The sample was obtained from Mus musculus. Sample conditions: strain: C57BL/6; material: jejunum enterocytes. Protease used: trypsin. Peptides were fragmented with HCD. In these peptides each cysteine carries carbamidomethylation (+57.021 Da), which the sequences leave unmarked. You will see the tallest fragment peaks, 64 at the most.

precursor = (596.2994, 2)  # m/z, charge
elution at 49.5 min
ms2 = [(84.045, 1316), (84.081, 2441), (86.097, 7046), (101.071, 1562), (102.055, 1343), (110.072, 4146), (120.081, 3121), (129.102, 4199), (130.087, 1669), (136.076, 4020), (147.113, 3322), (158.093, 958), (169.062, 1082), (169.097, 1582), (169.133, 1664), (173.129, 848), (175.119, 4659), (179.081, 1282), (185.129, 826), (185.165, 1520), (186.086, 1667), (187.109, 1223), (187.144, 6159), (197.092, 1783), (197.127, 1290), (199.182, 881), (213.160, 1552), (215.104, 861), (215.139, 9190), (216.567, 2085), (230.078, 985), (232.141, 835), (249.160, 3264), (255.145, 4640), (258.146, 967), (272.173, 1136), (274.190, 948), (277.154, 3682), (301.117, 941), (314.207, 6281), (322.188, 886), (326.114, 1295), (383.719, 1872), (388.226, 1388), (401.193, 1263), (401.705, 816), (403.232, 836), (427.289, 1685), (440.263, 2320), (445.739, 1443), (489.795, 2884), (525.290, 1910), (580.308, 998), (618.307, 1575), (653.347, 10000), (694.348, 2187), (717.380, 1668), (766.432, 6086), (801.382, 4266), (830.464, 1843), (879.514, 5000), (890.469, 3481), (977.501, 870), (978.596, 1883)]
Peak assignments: 147.11 (y1), 618.31 (y5), 717.38 (y6), 830.46 (y7), 977.50 (y8), 215.10 (b2), 129.10 (y1-H2O), 130.09 (y1-NH3), 258.15 (y2-H2O), 197.09 (b2-H2O), 187.11 (a2), 84.05 (immonium E-H2O), 84.08 (immonium K-NH3), 86.10 (immonium L/I), 102.06 (immonium E)
Likeliest peptide: [Acetyl]-ATM[Oxidation]LVENVEK 0.30
Observed mass: 1190.584 Da